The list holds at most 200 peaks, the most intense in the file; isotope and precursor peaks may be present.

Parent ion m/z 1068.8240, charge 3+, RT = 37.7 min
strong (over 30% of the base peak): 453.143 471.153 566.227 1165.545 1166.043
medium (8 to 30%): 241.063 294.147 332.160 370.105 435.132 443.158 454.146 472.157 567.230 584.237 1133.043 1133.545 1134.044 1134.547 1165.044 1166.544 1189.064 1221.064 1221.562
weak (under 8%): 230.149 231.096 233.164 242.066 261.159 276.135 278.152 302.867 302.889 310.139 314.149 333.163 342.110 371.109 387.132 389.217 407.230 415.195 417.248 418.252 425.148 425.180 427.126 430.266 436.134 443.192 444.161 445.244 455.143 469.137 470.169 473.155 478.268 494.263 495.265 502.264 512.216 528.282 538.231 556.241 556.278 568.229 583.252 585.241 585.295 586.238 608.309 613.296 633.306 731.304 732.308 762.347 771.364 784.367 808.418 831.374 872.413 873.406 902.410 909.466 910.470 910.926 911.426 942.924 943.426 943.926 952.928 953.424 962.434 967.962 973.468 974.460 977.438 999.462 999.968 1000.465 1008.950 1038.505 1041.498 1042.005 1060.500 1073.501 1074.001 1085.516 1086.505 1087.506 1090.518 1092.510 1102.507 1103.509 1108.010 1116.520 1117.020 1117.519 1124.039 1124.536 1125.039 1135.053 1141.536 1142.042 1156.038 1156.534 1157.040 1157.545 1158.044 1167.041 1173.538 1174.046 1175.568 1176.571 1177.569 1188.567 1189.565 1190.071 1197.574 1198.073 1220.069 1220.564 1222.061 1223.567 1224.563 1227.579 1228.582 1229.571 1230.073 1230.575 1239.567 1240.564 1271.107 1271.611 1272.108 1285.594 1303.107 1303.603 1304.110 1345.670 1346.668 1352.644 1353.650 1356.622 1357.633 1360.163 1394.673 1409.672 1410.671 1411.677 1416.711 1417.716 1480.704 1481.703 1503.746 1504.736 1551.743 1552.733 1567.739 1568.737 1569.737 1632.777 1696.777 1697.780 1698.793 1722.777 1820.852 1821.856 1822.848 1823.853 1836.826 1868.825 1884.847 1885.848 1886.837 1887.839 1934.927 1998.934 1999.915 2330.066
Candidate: C(cam)PETLFQPSFIGMESAGIHETTYNSIM(ox)K
Estimated probability: 0.90
Other possibilities: none close
Monoisotopic mass: 3203.4614 Da | Share of listed intensity explained: 30%
Labelled peaks: [(230.15, "y2-CH4SO"), (276.14, "y2-H2O"), (294.15, "y2"), (387.13, "b3"), (407.23, "y3"), (430.27, "y4-CH4SO"), (470.17, "b4-H2O"), (494.26, "y4"), (495.27, "y4 isotope"), (583.25, "b5-H2O"), (608.31, "y5"), (771.36, "y6"), (784.37, "y14++"), (808.42, "y7-CH4SO"), (872.41, "y7"), (909.47, "y8-CH4SO"), (910.47, "y8-CH4SO isotope"), (910.93, "y17-CH4SO++"), (911.43, "y17-CH4SO++ isotope"), (942.92, "y17++"), (973.47, "y8"), (999.46, "y18++"), (999.97, "y18++ isotope"), (1000.47, "y18++ 2nd isotope"), (1038.51, "y9-CH4SO"), (1102.51, "y9"), (1103.51, "y9 isotope"), (1133.04, "y21-CH4SO++"), (1133.55, "y21-CH4SO++ isotope"), (1134.04, "y21-CH4SO++ 2nd isotope"), (1134.55, "y21-CH4SO++ 3rd isotope"), (1156.04, "y21-H2O++"), (1156.53, "y21-NH3++"), (1157.04, "y21-NH3++ isotope"), (1157.55, "y21-NH3++ 2nd isotope"), (1158.04, "y21-NH3++ 3rd isotope"), (1165.04, "y21++"), (1175.57, "y10-CH4SO"), (1176.57, "y10-CH4SO isotope"), (1177.57, "y10-CH4SO 2nd isotope"), (1220.07, "y22-H2O++"), (1220.56, "y22-NH3++"), (1221.06, "y22-NH3++ isotope"), (1221.56, "y22-NH3++ 2nd isotope"), (1222.06, "y22-NH3++ 3rd isotope"), (1239.57, "y10"), (1240.56, "y10 isotope"), (1345.67, "y12-CH4SO"), (1346.67, "y12-CH4SO isotope"), (1352.64, "y11"), (1353.65, "y11 isotope"), (1409.67, "y12"), (1410.67, "y12 isotope"), (1411.68, "y12 2nd isotope"), (1416.71, "y13-CH4SO"), (1417.72, "y13-CH4SO isotope"), (1480.70, "y13"), (1481.70, "y13 isotope"), (1503.75, "y14-CH4SO"), (1567.74, "y14"), (1632.78, "y15-CH4SO"), (1696.78, "y15"), (1697.78, "y15 isotope"), (1698.79, "y15 2nd isotope"), (1820.85, "y17-CH4SO"), (1821.86, "y17-CH4SO isotope"), (1822.85, "y17-CH4SO 2nd isotope"), (1823.85, "y17-CH4SO 3rd isotope"), (1884.85, "y17"), (1885.85, "y17 isotope"), (1886.84, "y17 2nd isotope"), (1887.84, "y17 3rd isotope")]

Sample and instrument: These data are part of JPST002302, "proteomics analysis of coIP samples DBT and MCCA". The specimen is from Mus musculus. Conditions of this sample: genotype: wild type; treatment: anti-MCCA antibody pull-down. Enzymatic digestion was performed using trypsin. Setup: Q Exactive, HCD.